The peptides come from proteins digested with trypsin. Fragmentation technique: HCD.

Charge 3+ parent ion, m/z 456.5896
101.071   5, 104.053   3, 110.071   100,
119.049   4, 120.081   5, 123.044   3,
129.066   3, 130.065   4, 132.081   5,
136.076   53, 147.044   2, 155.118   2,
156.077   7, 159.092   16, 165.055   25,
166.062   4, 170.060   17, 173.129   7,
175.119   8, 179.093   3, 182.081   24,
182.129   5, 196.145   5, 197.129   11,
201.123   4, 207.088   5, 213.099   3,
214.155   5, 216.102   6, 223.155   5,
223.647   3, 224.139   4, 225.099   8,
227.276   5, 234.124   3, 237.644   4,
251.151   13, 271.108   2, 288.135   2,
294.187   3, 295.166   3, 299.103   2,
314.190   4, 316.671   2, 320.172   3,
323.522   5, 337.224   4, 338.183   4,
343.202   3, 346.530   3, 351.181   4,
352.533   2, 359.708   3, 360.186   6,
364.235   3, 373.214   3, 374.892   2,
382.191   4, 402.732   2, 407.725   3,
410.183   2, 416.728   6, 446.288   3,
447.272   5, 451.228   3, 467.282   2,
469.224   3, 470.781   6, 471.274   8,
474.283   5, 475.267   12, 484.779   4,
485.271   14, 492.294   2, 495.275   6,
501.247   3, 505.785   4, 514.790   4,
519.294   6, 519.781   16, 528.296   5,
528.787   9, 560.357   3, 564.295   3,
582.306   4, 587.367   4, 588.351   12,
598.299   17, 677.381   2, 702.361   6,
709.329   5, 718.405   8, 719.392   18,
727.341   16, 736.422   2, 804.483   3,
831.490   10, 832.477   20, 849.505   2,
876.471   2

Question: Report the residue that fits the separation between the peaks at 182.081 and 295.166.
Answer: Gap 113.085: leucine or isoleucine (L/I), residue mass 113.084.

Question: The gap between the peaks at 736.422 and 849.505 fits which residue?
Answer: Observed difference: 113.083. Matching residue: leucine or isoleucine (L/I). Residue mass: 113.084.

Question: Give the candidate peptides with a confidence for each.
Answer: QLLHLMIHSLY [high]

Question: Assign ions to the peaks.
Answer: y1 182.08, y2 295.17, y3 382.19, y5++ 316.67, y7 876.47, b4 492.29, b6 736.42, b7 849.51, y4-H2O 501.25, b2-H2O 224.14, b3-H2O 337.22, b4-H2O 474.28, b4-NH3 475.27, b4-H2O++ 237.64, b5-H2O 587.37, b5-NH3 588.35, b5-H2O++ 294.19, b6-H2O 718.41, b6-NH3 719.39, b6-H2O++ 359.71, b7-H2O 831.49, b7-NH3 832.48, b8-H2O++ 484.78, b8-NH3++ 485.27, b9-H2O++ 528.30, b9-NH3++ 528.79, a1 101.07, a2 214.16, internal SL-CO 173.13, internal SL 201.12, internal HS-H2O 207.09, internal LH-CO 223.16, internal HS 225.10, internal LH 251.15, internal IHS-H2O 320.17, internal IHS 338.18, internal LLH 364.24, internal MIHS 469.22, internal LHLM 495.28, Imm-M 104.05, Imm-H 110.07, Imm-Y 136.08